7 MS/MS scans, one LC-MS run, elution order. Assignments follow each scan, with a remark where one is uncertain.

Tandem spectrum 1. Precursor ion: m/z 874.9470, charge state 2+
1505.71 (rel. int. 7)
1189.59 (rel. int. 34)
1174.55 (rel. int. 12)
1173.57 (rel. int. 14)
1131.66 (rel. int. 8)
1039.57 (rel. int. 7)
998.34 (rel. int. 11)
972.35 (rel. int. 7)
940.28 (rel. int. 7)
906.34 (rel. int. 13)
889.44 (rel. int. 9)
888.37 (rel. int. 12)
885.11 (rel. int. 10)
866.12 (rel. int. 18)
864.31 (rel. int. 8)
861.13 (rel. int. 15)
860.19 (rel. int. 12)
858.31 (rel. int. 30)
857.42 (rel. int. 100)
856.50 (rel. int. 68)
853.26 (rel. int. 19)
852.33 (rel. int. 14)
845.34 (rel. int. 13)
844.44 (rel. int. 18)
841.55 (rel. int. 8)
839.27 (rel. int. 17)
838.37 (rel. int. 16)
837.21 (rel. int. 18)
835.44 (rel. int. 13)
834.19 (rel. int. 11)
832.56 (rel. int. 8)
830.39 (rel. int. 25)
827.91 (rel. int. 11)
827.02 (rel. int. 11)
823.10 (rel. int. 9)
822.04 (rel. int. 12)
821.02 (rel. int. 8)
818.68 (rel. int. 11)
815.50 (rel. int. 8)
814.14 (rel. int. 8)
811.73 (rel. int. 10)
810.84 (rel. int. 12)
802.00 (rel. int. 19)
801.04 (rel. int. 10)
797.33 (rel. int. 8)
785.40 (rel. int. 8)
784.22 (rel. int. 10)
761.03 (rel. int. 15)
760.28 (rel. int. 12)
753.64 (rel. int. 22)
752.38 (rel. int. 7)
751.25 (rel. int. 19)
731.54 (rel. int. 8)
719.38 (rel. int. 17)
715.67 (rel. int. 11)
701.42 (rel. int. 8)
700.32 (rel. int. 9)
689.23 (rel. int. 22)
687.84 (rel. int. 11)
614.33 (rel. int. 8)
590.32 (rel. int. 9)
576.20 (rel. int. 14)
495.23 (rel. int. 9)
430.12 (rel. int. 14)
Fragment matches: y5 = 576.20, y6 = 689.23, y7 = 760.28, y9 = 998.34, b5 = 614.33, b6 = 751.25, b7 = 888.37, b10 = 1173.57, b12++ = 687.84, b13 = 1505.71, b8-NH3 = 972.35, prec-H2O++ = 866.12, b6 iso1 = 752.38, b10 iso1 = 1174.55
Proposed peptide: ITRNEHHTALSNMPK
Assignment confidence: 99%
Backbone bonds with an ion: 8 of 14; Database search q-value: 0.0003; Protein match: Leucyl-cystinyl aminopeptidase (Lnpep, Q8C129); Protein positions: 319-333; Observed mass: 1747.879 Da

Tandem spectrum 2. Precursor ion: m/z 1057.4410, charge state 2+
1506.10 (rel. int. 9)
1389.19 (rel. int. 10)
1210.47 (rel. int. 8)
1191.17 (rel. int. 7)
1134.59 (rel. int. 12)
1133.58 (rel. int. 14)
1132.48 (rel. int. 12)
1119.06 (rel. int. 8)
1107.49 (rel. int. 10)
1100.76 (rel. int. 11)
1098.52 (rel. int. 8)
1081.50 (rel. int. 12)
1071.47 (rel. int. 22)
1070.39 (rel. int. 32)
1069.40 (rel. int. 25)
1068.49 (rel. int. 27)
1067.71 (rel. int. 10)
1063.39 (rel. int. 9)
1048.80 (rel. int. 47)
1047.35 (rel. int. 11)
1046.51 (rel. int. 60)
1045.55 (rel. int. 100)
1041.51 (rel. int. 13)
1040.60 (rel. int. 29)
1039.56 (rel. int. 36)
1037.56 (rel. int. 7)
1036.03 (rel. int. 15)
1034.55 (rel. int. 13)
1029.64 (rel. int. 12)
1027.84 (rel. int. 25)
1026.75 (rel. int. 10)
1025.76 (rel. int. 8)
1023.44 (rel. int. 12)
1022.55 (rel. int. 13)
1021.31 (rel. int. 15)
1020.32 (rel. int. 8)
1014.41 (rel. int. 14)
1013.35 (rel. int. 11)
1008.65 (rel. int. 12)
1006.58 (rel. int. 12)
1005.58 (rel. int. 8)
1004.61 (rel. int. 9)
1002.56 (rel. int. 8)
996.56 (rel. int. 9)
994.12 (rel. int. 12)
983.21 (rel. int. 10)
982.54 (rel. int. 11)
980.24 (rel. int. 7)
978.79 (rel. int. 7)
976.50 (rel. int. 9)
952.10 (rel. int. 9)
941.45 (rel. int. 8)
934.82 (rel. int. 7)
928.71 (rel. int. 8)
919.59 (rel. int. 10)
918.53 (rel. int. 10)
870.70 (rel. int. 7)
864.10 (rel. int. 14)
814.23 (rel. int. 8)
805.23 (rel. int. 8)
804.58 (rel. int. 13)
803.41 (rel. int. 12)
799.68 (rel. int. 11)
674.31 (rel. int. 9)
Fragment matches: y6 = 674.31, y7 = 803.41, y8 = 918.53, y9 = 1081.50, y10 = 1210.47, y14++ = 864.10, y15++ = 928.71, prec-H2O++ = 1048.80
Proposed peptide: EEEEEEEEYDEGSNLKR
Assignment confidence: 90%
Backbone bonds with an ion: 7 of 16; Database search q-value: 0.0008; Protein match: Malectin (Mlec, Q6ZQI3); Protein positions: 230-246; Observed mass: 2112.867 Da

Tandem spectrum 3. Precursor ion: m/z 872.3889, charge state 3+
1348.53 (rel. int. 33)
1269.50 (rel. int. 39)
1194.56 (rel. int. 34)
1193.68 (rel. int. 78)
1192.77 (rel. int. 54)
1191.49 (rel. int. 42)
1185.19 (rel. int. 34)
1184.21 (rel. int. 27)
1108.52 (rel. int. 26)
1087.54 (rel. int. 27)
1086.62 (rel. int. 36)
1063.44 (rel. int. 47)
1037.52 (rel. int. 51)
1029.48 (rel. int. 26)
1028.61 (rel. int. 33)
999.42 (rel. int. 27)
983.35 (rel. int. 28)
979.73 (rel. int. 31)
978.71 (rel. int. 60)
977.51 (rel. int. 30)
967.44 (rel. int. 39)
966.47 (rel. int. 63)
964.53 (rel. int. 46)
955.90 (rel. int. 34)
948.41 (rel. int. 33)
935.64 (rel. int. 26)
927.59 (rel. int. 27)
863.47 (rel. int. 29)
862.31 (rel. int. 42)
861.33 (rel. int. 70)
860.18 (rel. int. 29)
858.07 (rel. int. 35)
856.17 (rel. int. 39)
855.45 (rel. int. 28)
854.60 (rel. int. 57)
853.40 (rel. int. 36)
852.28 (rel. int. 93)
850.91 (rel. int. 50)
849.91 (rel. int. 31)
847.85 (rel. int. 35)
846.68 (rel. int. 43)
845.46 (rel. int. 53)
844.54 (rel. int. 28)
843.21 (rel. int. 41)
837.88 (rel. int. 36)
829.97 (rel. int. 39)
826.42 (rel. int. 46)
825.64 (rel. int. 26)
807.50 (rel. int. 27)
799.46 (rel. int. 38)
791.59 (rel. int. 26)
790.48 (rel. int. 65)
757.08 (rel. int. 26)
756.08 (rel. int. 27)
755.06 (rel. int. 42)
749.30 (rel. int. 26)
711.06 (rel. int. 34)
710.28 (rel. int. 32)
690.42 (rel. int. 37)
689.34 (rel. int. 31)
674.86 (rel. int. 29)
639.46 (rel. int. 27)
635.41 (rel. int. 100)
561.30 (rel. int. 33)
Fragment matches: y5 = 561.30, y6 = 689.34, y7 = 852.28, y8 = 966.47, y9 = 1037.52, y10 = 1108.52, b14++ = 825.64, b20++ = 1192.77, y7 iso1 = 853.40, y8 iso1 = 967.44
Proposed peptide: [Gln->pyro-Glu]-QMREM[Oxidation]EENFALEAANYQDTIGR
Assignment confidence: 50%
Alternative assignments: [Gln->pyro-Glu]-QM[Oxidation]REMEENFALEAANYQDTIGR [40%]
The doubt is over which residue is modified.
Protein match: Vimentin (Vim, P20152); Protein positions: 343-364; Observed mass: 2614.145 Da

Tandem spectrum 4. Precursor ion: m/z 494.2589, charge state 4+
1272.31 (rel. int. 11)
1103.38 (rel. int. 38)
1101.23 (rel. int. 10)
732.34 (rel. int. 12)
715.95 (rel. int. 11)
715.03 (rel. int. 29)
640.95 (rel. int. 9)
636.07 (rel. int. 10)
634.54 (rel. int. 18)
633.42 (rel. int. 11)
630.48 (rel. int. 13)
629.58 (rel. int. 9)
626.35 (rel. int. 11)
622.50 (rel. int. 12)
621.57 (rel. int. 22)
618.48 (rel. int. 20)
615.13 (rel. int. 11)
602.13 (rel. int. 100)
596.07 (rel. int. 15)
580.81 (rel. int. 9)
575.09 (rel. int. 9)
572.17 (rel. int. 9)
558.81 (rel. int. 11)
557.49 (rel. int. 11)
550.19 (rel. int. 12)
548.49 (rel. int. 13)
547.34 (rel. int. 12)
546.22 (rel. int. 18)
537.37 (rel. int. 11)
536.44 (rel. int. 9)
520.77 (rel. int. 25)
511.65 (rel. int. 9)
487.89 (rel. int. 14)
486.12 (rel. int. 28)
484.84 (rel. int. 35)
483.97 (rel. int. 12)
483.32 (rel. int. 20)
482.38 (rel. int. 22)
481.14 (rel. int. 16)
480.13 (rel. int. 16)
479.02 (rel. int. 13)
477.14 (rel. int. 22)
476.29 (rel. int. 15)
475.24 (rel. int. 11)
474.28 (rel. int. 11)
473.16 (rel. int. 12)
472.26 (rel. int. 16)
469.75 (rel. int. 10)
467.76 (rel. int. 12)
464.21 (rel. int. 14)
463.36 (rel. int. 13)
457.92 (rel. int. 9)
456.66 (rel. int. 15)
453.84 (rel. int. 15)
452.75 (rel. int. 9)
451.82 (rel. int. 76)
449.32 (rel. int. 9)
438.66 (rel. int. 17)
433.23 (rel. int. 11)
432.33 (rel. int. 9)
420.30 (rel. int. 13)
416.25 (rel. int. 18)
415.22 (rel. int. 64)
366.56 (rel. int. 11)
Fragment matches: y4 = 415.22, y5 = 546.22, y6 = 732.34, y16+++ = 602.13, b11++ = 548.49, b13++ = 715.03, y4 iso1 = 416.25
Proposed peptide: GLPTDKIDAALFWMPNGK
Assignment confidence: 99%
Backbone bonds with an ion: 5 of 17; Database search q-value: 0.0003; Protein match: Matrix metalloproteinase-14 (Mmp14, P53690); Protein positions: 409-426; Observed mass: 1973.006 Da

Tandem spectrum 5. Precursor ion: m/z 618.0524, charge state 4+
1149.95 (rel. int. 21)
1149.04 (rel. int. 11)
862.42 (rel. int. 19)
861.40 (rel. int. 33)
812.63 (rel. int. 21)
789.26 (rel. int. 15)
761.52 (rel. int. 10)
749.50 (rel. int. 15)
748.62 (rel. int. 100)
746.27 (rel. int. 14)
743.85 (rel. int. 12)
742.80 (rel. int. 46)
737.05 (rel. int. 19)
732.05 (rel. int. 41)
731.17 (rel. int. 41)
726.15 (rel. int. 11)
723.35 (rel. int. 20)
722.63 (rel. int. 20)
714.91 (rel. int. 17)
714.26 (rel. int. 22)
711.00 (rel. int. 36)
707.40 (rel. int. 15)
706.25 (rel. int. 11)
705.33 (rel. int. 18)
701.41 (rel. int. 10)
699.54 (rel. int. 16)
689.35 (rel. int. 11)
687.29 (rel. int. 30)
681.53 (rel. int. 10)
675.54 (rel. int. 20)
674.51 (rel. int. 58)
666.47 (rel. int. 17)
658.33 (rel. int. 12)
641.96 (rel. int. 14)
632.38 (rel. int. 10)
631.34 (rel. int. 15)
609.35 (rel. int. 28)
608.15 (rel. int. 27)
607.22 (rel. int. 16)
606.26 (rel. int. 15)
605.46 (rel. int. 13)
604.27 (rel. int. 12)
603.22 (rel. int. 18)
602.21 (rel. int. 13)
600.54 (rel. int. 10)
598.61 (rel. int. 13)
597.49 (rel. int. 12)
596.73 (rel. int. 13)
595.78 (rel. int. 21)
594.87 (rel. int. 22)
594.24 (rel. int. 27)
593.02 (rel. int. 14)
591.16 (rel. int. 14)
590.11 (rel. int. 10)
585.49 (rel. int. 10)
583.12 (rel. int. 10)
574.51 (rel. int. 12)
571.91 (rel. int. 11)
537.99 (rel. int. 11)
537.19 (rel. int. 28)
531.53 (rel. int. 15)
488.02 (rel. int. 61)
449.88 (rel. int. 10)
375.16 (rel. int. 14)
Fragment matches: y5 = 602.21, y10++ = 594.24, y11++ = 674.51, y12++ = 731.17, y18+++ = 711.00, b6 = 631.34, b7 = 746.27, b8 = 861.40, b11++ = 641.96, y12+++ or y8++ = 488.02, b13++ or y19+++ = 748.62
Proposed peptide: LLLAGYDDFNC[Carbamidomethyl]NVWDALKADR
Assignment confidence: 99%
Backbone bonds with an ion: 8 of 20; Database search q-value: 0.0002; Protein match: Guanine nucleotide-binding protein G(I)/G(S)/G(T) subunit beta-1 (Gnb1, P62874); Protein positions: 284-304; Observed mass: 2468.180 Da

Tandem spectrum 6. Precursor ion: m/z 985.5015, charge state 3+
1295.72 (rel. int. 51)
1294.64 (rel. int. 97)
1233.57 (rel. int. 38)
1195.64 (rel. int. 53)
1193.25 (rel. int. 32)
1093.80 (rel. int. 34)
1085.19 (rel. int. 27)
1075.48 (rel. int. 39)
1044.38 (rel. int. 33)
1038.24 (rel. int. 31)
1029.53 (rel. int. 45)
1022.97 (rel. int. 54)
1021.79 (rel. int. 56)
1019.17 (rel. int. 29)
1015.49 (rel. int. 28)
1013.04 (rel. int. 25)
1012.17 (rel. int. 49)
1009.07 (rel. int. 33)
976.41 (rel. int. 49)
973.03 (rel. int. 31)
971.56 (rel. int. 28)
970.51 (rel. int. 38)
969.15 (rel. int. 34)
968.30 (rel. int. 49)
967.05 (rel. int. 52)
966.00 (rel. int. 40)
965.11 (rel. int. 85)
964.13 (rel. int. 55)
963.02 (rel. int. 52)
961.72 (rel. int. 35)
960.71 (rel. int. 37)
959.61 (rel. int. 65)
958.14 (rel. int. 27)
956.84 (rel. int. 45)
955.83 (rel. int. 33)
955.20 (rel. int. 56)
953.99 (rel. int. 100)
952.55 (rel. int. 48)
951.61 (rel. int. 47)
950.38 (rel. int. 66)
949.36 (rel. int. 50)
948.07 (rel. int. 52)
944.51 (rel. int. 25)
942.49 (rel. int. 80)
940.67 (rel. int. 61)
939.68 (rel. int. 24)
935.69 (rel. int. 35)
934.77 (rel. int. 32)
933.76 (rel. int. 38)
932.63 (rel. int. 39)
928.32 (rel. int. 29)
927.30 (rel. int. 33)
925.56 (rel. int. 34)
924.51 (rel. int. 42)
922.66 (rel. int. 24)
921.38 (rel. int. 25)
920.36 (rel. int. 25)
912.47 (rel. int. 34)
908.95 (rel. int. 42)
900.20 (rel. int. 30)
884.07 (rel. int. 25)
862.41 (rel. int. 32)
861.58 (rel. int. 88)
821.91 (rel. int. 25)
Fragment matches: y12 = 1294.64, y16++ = 861.58, y17++ = 927.30, y19++ = 1012.17, y20++ = 1093.80, b8 = 932.63, b11 = 1233.57, b15-H2O++ = 821.91, y12 iso1 = 1295.72
Proposed peptide: WLKGQGVYLGMPGC[Carbamidomethyl]LPAYDALAGEFIK
Assignment confidence: 90%
Backbone bonds with an ion: 5 of 26; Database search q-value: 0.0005; Protein match: Endoplasmic reticulum resident protein 29 (Erp29, P57759); Protein positions: 146-172; Observed mass: 2953.483 Da

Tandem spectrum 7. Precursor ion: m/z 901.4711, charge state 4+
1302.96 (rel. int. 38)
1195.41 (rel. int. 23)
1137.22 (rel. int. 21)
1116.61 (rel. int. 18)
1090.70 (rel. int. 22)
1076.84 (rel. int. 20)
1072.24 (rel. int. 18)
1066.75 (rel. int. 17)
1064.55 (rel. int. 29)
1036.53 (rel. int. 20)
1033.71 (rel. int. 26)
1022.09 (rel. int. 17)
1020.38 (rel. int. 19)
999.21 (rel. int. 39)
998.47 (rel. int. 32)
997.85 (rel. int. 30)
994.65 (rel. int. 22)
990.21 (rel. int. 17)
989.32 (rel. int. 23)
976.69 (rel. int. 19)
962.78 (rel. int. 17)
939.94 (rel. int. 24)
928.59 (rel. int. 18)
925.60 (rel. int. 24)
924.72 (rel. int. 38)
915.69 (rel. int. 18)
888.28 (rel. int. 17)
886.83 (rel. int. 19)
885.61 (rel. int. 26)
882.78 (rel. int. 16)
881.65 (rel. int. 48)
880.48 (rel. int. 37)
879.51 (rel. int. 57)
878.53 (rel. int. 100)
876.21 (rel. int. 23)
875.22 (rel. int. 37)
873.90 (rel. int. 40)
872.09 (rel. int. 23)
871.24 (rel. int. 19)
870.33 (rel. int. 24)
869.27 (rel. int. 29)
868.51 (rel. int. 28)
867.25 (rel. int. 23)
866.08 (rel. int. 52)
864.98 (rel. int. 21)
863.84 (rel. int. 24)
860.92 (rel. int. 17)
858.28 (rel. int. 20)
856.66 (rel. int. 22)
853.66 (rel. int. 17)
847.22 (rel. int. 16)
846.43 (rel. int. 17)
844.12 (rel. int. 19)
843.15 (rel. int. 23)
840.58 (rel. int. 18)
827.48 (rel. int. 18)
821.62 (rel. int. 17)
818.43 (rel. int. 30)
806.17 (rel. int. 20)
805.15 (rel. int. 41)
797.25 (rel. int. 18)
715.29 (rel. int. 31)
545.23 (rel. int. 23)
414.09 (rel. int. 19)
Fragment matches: y4 = 414.09, y5 = 545.23, y7 = 715.29, y15++ = 805.15, y16++ = 878.53, b7 = 821.62, b15++ = 818.43, b16++ = 875.22, b17++ = 924.72, b18++ = 998.47, b16-H2O++ = 866.08, b17-H2O++ = 915.69, y8 or y23+++ = 843.15
Proposed peptide: YLQTLTTIAAEKNSTIVFPLPVDMLQGIMGSNH
Assignment confidence: 90%
Backbone bonds with an ion: 8 of 32; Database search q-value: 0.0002; Protein match: Stomatin (Stom, P54116); Protein positions: 252-284; Observed mass: 3601.855 Da

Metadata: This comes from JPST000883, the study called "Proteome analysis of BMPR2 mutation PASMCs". The sample under study is from Mus musculus. The sample: material: pulmonary artery smooth muscle cells; treatment: hypoxia. Enzyme: trypsin. Spectra from Orbitrap Fusion ETD. Fragment tolerance: 0.5 m/z.